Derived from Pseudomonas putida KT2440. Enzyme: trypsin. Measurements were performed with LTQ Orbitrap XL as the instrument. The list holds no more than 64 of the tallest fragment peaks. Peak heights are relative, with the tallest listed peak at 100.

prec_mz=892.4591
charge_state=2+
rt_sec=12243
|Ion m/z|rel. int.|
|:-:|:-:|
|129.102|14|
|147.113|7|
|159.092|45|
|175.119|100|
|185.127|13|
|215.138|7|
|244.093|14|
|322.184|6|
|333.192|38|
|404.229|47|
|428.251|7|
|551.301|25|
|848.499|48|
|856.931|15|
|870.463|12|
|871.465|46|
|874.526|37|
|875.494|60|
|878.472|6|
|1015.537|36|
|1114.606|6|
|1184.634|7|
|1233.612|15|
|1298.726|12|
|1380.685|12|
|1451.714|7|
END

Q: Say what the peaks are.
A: 147.11 y1 +K, 333.19 y2 +W, 404.23 y3 +A, 551.30 y4 +F, 878.47 y7 +DLV, 1015.54 y8 +H, 856.93 y14++, 1233.61 b11, 1380.69 b12 +F, 1451.71 b13 +A, 129.10 y1-H2O, 159.09 immonium W

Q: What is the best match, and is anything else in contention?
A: APTEQEIHDLVFAWK
Confidence: good, 90%
Alternatives: none in contention

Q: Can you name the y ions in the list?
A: y1, y2, y3, y4, y7, y8 and y14.

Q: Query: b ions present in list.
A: b11, b12 and b13.

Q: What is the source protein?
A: Bifunctional purine biosynthesis protein PurH (purH, Q88DK3), residues 414 to 428.